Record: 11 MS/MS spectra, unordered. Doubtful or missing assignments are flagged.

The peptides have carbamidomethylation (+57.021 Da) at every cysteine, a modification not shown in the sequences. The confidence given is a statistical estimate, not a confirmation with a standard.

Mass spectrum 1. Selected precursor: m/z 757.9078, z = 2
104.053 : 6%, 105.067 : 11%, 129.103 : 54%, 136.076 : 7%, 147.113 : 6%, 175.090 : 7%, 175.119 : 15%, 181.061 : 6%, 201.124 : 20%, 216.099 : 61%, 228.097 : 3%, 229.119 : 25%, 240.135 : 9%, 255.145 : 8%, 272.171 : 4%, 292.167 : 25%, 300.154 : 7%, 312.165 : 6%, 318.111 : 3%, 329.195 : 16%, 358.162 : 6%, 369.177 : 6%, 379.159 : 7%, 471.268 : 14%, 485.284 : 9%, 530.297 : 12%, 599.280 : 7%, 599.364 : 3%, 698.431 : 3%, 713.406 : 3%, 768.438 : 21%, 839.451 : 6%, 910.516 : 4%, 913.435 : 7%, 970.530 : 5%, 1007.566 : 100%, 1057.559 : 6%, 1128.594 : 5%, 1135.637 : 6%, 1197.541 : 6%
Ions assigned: {"y_1+": 175.119, "y_5+": 471.268, "y_6+": 599.364, "y_7+": 698.431, "y_10+": 970.530, "y_11+": 1057.559, "y_12+": 1128.594, "b_2+": 229.119, "b_3+": 300.154, "b_4-H2O+": 369.177, "a_2+": 201.124, "internal-PAA": 240.135}
Candidate: DLASASSNAVKPAAGR [85%]

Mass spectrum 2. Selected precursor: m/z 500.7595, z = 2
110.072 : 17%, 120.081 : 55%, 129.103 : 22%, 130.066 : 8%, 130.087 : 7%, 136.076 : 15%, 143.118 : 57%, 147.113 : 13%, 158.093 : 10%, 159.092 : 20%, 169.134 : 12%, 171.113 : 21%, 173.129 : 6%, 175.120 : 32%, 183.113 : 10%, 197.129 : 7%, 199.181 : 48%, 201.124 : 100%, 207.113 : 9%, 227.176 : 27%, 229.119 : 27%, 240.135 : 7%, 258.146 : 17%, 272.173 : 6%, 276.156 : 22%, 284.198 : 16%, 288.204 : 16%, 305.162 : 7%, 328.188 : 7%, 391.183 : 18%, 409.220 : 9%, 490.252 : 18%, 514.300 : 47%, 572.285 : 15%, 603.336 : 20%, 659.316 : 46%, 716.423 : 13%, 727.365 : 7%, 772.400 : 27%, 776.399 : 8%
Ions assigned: {"y_1+": 175.120, "y_3+": 409.220, "y_4+": 572.285, "y_5+": 659.316, "y_6+": 772.400, "b_2+": 229.119, "y_1-NH3+": 158.093, "y_2-NH3+": 305.162, "a_2+": 201.124, "internal-LL-CO": 199.181, "internal-LL": 227.176, "immonium F": 120.081, "immonium Y": 136.076}
Candidate: DLLSYSFR [99%]

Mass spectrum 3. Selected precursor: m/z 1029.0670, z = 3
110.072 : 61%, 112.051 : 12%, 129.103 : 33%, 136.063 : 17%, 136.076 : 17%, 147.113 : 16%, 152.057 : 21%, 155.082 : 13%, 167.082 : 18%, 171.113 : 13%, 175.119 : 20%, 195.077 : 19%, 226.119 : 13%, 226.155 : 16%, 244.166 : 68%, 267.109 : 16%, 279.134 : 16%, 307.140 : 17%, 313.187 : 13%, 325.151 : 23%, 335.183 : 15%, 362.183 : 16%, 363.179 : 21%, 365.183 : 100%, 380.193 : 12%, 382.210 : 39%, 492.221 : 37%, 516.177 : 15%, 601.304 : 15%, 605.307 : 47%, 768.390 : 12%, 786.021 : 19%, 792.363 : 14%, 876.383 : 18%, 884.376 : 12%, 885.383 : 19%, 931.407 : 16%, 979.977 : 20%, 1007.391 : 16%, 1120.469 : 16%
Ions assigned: {"y_1+": 147.113, "y_2+": 244.166, "y_8+": 884.376, "b_5+": 516.177, "b_10+": 1007.391, "b_11+": 1120.469, "y_1-H2O+": 129.103, "y_2-H2O+": 226.155, "y_3-H3PO4+": 313.187, "internal-PGA": 226.119, "internal-HEL-H2O": 362.183, "internal-PGAH": 363.179, "internal-HEL": 380.193, "internal-PGAHE": 492.221, "internal-PGAHEL": 605.307, "immonium H": 110.072, "immonium Y": 136.076}
Candidate: (pyro)-QGTMDPGAHELPGS(ph)DTEDHYSDAISS(ph)PK [35%]; or (pyro)-QGTMDPGAHELPGSDTEDHY(ph)SDAISS(ph)PK [25%]; or (pyro)-QGTMDPGAHELPGSDT(ph)EDHYSDAISS(ph)PK [20%]
Localization is not certain.

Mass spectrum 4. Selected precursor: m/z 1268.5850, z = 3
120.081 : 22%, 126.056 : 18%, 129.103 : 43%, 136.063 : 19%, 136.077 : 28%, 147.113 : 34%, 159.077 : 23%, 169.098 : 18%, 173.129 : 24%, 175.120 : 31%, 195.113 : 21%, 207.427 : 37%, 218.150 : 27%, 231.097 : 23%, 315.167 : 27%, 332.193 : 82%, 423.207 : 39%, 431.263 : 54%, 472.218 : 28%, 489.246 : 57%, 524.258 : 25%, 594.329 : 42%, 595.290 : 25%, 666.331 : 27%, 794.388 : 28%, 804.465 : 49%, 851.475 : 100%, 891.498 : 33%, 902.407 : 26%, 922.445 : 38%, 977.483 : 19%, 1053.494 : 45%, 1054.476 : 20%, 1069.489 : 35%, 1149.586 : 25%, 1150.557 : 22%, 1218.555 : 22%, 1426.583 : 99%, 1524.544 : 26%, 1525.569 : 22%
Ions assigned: {"y_1+": 147.113, "y_2+": 218.150, "y_3+": 332.193, "y_4+": 431.263, "y_5+": 594.329, "y_7+": 804.465, "y_8+": 891.498, "y_10+": 1149.586, "b_2+": 159.077, "y_1-H2O+": 129.103, "y_3-NH3+": 315.167, "internal-PPPM": 423.207, "internal-PPPMT": 524.258, "internal-PPPMTA": 595.290, "immonium Y": 136.077}
Candidate: SAVPPPMTAAQQMPPPQSPEM(ox)AS(ph)GAVEESPLYVNAK [25%]; or SAVPPPM(ox)TAAQQMPPPQS(ph)PEMASGAVEESPLYVNAK [25%]; or SAVPPPMTAAQQMPPPQS(ph)PEM(ox)ASGAVEESPLYVNAK [20%]; or SAVPPPMTAAQQM(ox)PPPQS(ph)PEMASGAVEESPLYVNAK [15%]
Localization is not certain.

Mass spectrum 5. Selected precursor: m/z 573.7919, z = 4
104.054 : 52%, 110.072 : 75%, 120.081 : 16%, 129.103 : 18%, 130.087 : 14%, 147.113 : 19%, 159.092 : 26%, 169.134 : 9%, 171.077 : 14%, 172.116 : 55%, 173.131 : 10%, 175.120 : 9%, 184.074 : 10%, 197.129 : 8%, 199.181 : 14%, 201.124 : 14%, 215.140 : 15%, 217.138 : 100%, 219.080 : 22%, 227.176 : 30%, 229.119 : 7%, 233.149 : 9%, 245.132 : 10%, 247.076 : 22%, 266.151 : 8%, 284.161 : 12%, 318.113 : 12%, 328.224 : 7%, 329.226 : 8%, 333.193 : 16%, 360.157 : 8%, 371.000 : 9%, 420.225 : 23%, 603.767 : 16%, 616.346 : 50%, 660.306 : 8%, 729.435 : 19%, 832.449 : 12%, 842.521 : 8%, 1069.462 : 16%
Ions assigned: {"y_1+": 147.113, "y_2+": 333.193, "y_3+": 420.225, "y_5+": 616.346, "y_6+": 729.435, "y_7+": 842.521, "b_2+": 245.132, "b_3+": 360.157, "y_1-H2O+": 129.103, "y_1-NH3+": 130.087, "a_2+": 217.138, "internal-PV-CO": 169.134, "internal-PV": 197.129, "internal-IL-CO": 199.181, "internal-SL": 201.124, "internal-DM-CO": 219.080, "internal-IL": 227.176, "internal-ID": 229.119, "internal-DM": 247.076, "internal-PVS-H2O": 266.151, "internal-PVS": 284.161, "internal-DMA": 318.113, "immonium M": 104.054, "immonium H": 110.072, "immonium W": 159.092}
Candidate: MIDMALDHGSLEHILPVSWK [90%]

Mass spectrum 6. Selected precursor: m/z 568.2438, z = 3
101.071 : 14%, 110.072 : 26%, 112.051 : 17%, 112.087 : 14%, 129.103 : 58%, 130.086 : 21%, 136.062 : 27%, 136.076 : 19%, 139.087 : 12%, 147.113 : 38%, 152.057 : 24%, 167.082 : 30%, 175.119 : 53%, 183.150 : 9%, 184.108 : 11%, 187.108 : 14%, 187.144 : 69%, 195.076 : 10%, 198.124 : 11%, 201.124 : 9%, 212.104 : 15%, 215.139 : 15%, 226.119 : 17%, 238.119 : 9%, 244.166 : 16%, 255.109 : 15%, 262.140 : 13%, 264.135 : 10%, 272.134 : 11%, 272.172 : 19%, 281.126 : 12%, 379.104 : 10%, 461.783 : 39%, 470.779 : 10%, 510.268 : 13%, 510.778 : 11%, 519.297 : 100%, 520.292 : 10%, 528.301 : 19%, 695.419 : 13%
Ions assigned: {"y_1+": 147.113, "b_2+": 215.139, "y_1-H2O+": 129.103, "y_1-NH3+": 130.086, "a_2+": 187.144, "immonium H": 110.072}
Candidate: TLS(ph)PSSSHTSLCSMK [35%]; or TLSPSSSHTS(ph)LCSMK [10%]
Localization is not certain.

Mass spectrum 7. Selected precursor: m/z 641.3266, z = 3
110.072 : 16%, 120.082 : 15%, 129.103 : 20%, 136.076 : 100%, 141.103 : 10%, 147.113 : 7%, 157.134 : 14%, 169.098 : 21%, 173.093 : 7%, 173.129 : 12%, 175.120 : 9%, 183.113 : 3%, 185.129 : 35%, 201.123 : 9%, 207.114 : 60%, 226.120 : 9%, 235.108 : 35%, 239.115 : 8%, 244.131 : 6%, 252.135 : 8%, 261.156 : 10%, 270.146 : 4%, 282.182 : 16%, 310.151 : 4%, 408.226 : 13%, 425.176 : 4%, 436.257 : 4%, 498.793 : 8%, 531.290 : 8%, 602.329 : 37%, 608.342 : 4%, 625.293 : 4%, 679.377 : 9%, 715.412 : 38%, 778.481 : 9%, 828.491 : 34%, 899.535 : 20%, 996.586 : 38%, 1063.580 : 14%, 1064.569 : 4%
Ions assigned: {"y_1+": 147.113, "y_2+": 261.156, "y_3+": 408.226, "y_5+": 608.342, "y_6+": 679.377, "y_10+": 1063.580, "b_2+": 235.108, "y_1-H2O+": 129.103, "y_2-NH3+": 244.131, "a_2+": 207.114, "internal-IA-CO": 157.134, "internal-VT-CO": 173.129, "internal-VT-H2O": 183.113, "internal-IA": 185.129, "internal-VT": 201.123, "internal-HT": 239.115, "internal-AHT": 310.151, "internal-TDAH": 425.176, "immonium H": 110.072, "immonium F": 120.082, "immonium Y": 136.076}
Candidate: YAVTDAHTPSSIASIFNK [90%]

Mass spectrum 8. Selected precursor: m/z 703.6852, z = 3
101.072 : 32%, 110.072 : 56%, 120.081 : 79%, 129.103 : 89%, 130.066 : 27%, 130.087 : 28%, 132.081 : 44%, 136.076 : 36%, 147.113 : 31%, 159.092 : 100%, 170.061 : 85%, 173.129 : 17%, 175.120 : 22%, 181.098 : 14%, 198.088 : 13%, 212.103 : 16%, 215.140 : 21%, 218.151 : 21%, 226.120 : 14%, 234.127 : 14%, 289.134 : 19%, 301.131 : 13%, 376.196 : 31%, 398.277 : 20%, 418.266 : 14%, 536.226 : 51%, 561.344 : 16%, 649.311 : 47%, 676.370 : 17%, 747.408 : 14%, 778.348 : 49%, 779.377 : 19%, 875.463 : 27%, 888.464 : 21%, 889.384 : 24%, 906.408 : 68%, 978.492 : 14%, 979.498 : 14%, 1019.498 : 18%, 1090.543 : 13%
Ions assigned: {"y_1+": 175.120, "y_4+": 376.196, "y_5+": 536.226, "y_6+": 649.311, "y_7+": 778.348, "y_8+": 906.408, "y_9+": 1019.498, "b_4+": 398.277, "b_5+": 561.344, "b_6+": 676.370, "b_7+": 747.408, "b_8+": 875.463, "b_10+": 1090.543, "y_8-NH3+": 889.384, "immonium Q": 101.072, "immonium Y": 136.076}
Candidate: KGLVYDAQNTLQEICGSGR [99%]

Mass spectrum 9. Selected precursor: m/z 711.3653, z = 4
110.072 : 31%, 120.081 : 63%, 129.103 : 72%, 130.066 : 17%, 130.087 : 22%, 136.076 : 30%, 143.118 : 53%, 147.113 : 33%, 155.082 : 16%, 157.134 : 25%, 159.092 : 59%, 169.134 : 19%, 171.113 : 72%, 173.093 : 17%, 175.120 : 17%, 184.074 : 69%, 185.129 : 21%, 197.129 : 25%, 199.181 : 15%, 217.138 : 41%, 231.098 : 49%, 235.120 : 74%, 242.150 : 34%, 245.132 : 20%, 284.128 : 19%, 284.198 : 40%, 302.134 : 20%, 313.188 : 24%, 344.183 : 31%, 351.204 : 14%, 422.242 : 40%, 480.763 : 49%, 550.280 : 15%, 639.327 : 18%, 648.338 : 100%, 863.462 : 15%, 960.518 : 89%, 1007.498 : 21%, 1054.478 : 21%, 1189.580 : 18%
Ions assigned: {"y_1+": 147.113, "y_3+": 351.204, "y_4+": 422.242, "y_6+": 648.338, "y_8+": 863.462, "y_9+": 960.518, "y_9++": 480.763, "y_11+": 1189.580, "y_18++": 1007.498, "b_2+": 171.113, "b_3+": 284.198, "y_1-H2O+": 129.103, "y_1-NH3+": 130.087, "a_2+": 143.118, "internal-AT-H2O": 155.082, "internal-LA-CO": 157.134, "internal-AT": 173.093, "internal-LA": 185.129, "internal-LM-CO": 217.138, "internal-TE": 231.098, "internal-PH": 235.120, "internal-GLA": 242.150, "internal-LM": 245.132, "internal-ATE": 302.134, "internal-PSK": 313.188, "internal-TEL": 344.183, "internal-PHFSVA": 639.327, "immonium H": 110.072, "immonium F": 120.081, "immonium W": 159.092}
Candidate: LGLATELMPHFSVAWNDPSKPEAGFK [90%]

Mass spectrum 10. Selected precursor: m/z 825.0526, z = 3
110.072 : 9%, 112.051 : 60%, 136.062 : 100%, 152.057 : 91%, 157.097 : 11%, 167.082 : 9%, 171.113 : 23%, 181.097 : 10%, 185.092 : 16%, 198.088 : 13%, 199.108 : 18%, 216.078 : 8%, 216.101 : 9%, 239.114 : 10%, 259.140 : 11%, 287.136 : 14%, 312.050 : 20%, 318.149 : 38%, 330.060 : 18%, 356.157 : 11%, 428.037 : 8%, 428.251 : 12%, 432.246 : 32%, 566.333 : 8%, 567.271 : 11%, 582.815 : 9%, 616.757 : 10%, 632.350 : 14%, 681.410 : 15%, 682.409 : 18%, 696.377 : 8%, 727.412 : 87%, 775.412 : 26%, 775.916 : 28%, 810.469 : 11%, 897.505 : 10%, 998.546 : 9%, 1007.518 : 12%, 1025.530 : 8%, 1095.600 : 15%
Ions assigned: {"y_4+": 432.246, "y_12++": 616.757, "b_5+": 566.333, "b_10-H2O+": 1025.530, "immonium H": 110.072}
Candidate: LITHTSTSTTPTPSSSSSST(ph)PTSK [15%]; or LITHTSTSTTPTPSSSSS(ph)STPTSK [10%]; or LITHTSTSTTPTPSSSS(ph)SSTPTSK [10%]; or LITHTSTSTTPTPSSSSSS(ph)TPTSK [10%]
Localization is not certain.

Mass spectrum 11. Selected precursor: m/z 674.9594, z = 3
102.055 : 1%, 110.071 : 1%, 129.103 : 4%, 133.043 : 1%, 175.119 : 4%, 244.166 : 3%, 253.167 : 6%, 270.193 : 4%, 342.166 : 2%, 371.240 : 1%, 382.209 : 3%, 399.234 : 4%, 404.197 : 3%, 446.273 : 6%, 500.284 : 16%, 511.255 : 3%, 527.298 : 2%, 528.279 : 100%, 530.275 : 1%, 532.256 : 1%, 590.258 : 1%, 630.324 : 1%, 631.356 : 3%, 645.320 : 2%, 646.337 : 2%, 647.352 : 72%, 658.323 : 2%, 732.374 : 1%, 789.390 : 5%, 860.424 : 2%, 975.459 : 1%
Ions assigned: {"y_2+": 244.166, "y_3+": 404.197, "y_4+": 532.256, "y_6+": 732.374, "y_7+": 789.390, "y_8+": 860.424, "y_9+": 975.459, "b_5+": 530.275, "y_1-H2O+": 129.103, "immonium E": 102.055, "immonium C(cam)": 133.043}
Candidate: KCLGADCENDAGSLQCPK [90%]

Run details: Organism(s): Neurospora crassa. Proteins were digested with trypsin. The peptides were measured on Q Exactive.